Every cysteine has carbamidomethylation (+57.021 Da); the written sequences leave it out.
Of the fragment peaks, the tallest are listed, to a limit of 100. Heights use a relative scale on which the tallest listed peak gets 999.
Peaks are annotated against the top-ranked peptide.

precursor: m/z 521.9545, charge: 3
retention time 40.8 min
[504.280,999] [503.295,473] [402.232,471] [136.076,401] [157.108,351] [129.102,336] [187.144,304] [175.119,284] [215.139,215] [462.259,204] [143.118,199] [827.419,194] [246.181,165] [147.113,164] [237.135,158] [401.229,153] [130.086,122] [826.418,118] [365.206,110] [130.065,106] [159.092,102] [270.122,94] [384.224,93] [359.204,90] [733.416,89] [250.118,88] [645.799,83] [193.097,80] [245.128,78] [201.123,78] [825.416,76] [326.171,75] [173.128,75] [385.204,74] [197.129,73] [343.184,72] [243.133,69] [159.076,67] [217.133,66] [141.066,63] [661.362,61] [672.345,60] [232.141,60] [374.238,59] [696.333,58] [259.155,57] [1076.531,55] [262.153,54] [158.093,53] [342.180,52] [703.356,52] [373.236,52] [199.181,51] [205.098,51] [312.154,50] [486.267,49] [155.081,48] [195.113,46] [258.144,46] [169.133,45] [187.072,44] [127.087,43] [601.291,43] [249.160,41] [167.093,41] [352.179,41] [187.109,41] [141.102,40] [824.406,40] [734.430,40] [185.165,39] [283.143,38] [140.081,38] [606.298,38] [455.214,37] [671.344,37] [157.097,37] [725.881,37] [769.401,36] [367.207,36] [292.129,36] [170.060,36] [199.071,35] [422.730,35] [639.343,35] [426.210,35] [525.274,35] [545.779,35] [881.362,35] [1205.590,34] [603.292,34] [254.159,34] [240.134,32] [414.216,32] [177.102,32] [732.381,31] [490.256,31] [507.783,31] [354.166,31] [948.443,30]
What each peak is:
| m/z | ion |
|---|---|
| 147.113 | y1 |
| 246.181 | y2 |
| 661.362 | y11(2+) |
| 725.881 | y12(2+) |
| 243.133 | b2 |
| 545.779 | b9(2+) |
| 129.102 | y1-H2O |
| 130.086 | y1-NH3 |
| 215.139 | a2 |
Proposed peptide: LEKDRFSVN(deam)LDVK
ID confidence: about even, 40%
Also possible: something unlisted - about even, 60%
Precursor neutral mass: 1562.842 Da

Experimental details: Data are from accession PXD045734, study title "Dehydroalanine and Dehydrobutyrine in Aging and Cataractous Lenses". Organism(s): Homo sapiens. Recorded for this sample: material: lens fiber cells; extract: urea-insoluble fraction; lens region: outer nucleus. Cleavage enzyme: trypsin. How were the spectra acquired? On Q Exactive, using HCD.